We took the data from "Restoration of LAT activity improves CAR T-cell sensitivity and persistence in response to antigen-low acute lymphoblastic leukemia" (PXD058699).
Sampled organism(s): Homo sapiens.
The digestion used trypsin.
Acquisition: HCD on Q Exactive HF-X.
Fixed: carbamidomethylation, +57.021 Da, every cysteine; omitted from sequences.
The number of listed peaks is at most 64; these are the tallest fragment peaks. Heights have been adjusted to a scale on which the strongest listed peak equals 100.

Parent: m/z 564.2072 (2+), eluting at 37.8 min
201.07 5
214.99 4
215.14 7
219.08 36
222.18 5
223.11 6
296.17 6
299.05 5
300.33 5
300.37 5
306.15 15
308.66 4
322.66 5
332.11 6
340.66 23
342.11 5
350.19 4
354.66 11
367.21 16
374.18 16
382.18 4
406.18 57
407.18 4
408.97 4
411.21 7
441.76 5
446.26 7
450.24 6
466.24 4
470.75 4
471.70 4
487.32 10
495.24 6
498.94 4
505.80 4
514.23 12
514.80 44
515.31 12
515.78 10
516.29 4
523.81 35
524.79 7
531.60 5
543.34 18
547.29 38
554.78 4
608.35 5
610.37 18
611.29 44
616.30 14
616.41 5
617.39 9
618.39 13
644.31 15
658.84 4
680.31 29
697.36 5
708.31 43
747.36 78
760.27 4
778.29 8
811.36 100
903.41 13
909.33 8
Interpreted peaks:
296.17: y2+
367.21: y3+
611.29: y5+
306.15: y5++
778.29: y6+
909.33: y7+
219.08: b2+
450.24: y4-CH4SO+
547.29: y5-CH4SO+
680.31: y6-H3PO4+
760.27: y6-H2O+
340.66: y6-H3PO4++
811.36: y7-H3PO4+
406.18: y7-H3PO4++
471.70: y8-H3PO4++
201.07: b2-H2O+
332.11: b3-H2O+
299.05: int(MS[+79.9663])
Putative peptide: SMMS[+79.9663]PM[+15.9949]ADR[+6.0201]
Confidence: high
Mods: phosphorylation on S4, oxidation on M6 and a heavy SILAC label on R9
Chemical formula: C33[13C]6H69N12O18PS3
Error: +4.0 ppm
Source protein: Protein SON (SON, P18583)
Species: Homo sapiens